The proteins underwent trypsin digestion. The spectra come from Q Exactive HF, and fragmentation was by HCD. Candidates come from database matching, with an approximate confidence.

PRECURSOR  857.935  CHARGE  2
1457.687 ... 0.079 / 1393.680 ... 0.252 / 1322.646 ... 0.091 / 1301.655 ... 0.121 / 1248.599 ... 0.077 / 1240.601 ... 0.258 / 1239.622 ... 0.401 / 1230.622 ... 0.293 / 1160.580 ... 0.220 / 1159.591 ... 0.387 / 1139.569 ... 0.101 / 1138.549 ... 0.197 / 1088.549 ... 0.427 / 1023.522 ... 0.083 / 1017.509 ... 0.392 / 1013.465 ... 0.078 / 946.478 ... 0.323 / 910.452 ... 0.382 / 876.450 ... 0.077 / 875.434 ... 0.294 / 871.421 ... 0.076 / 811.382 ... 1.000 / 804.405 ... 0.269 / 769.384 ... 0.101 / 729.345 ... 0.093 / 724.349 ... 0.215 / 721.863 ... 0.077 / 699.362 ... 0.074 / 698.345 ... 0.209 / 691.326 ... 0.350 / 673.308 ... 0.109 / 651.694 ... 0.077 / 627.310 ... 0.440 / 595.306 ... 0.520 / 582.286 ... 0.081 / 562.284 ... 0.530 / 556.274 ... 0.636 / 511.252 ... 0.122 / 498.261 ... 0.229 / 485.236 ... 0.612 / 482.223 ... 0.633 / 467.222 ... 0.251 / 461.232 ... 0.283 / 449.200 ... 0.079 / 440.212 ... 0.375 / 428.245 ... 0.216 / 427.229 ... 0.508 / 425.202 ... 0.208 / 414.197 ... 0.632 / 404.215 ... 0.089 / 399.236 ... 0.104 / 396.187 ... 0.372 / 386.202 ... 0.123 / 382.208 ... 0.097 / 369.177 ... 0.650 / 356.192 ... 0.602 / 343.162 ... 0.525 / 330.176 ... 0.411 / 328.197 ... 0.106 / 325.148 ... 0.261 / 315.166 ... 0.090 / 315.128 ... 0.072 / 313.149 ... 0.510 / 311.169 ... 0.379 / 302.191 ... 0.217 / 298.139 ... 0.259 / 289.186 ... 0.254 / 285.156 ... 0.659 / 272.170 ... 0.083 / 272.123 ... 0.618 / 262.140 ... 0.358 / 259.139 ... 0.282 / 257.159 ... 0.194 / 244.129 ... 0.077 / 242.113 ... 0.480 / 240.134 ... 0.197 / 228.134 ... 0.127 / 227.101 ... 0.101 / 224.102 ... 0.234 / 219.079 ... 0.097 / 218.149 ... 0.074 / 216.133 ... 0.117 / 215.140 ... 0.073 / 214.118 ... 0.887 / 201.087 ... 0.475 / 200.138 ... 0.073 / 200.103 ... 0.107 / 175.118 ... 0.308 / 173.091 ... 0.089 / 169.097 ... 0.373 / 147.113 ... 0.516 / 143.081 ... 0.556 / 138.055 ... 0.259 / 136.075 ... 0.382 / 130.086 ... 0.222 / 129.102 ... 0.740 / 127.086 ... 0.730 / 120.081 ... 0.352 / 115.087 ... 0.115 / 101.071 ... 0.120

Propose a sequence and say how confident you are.
AAAEAAAAAAAAIETGDAAK [very high, 99%]

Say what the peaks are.
m/z 115.09: a2
m/z 129.10: y1-18
m/z 130.09: y1-17
m/z 143.08: b2
m/z 147.11: y1
m/z 200.14: y2-18
m/z 214.12: b3
m/z 218.15: y2
m/z 272.12: internal AAE
m/z 285.16: internal AAAA
m/z 289.19: y3
m/z 315.13: internal GDAA
m/z 315.17: a4
m/z 325.15: b4-18
m/z 343.16: b4
m/z 386.20: y4-18
m/z 396.19: b5-18
m/z 404.22: y4
m/z 414.20: b5
m/z 461.23: y5
m/z 467.22: b6-18
m/z 485.24: b6
m/z 556.27: b7
m/z 562.28: y6
m/z 627.31: b8
m/z 673.31: y7-18
m/z 691.33: y7
m/z 698.35: b9
m/z 769.38: b10
m/z 804.41: y8
m/z 875.43: y9
m/z 946.48: y10
m/z 1017.51: y11
m/z 1088.55: y12
m/z 1159.59: y13
m/z 1230.62: y14
m/z 1301.66: y15